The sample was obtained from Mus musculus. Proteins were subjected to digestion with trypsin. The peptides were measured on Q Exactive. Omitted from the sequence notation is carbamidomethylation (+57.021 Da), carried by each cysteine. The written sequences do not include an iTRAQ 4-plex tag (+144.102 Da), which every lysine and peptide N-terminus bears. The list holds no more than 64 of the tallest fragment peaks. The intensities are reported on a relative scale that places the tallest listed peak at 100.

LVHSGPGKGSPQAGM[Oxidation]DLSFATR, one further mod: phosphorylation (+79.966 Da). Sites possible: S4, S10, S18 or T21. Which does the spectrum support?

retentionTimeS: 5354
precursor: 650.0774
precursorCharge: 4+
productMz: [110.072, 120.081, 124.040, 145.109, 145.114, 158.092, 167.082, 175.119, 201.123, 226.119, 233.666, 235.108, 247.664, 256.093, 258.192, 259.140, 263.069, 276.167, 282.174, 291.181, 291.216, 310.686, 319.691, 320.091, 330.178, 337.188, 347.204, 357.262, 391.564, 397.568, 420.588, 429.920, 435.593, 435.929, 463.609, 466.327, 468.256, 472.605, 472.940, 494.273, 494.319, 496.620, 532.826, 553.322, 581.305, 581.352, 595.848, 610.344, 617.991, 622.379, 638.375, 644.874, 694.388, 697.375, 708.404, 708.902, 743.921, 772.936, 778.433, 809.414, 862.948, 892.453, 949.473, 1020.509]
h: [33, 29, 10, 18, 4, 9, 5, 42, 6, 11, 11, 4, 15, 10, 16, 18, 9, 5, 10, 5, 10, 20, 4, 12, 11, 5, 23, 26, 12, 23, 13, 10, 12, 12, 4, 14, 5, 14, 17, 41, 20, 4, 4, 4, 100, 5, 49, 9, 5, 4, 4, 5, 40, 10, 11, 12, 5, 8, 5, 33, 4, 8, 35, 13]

The modification is located at S10, i.e. LVHSGPGKGS[Phospho]PQAGM[Oxidation]DLSFATR. Putting the modification on S10 matches b4++ at 291.181, b8++ at 532.826 and b4 at 581.352; putting it on S4 does not. ion(s): y5 at 581.305, y6 at 694.388 and y7 at 809.414 | fits: S10 | does not fit: S18. There is a fit between y4 at 494.273, y5 at 581.305 and y6 at 694.388 and S10, and none between y4 at 494.273, y5 at 581.305 and y6 at 694.388 and T21.

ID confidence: 99%
Fragment matches: 175.119 -> y1, 276.167 -> y2, 347.204 -> y3, 494.273 -> y4, 581.305 -> y5, 694.388 -> y6, 809.414 -> y7, 258.192 -> b1, 357.262 -> b2, 494.319 -> b3, 247.664 -> b3++, 581.352 -> b4, 291.181 -> b4++, 638.375 -> b5, 319.691 -> b5++, 532.826 -> b8++, 158.092 -> y1-NH3, 259.140 -> y2-NH3, 330.178 -> y3-NH3, 892.453 -> y8-CH4SO, 949.473 -> y9-CH4SO, 1020.509 -> y10-CH4SO, 282.174 -> b4-H2O++, 310.686 -> b5-H2O++, 595.848 -> b10-H3PO4++, 708.404 -> b12-H3PO4++, 743.921 -> b13-H3PO4++, 466.327 -> a3, 201.123 -> internal LS, 226.119 -> internal PQ, 235.108 -> internal SF, 263.069 -> internal M[Oxidation]D, 320.091 -> internal GM[Oxidation]D, 110.072 -> Imm-H, 120.081 -> Imm-F, 145.109 -> tag ion, 708.902 -> b12-H3PO4++ isotope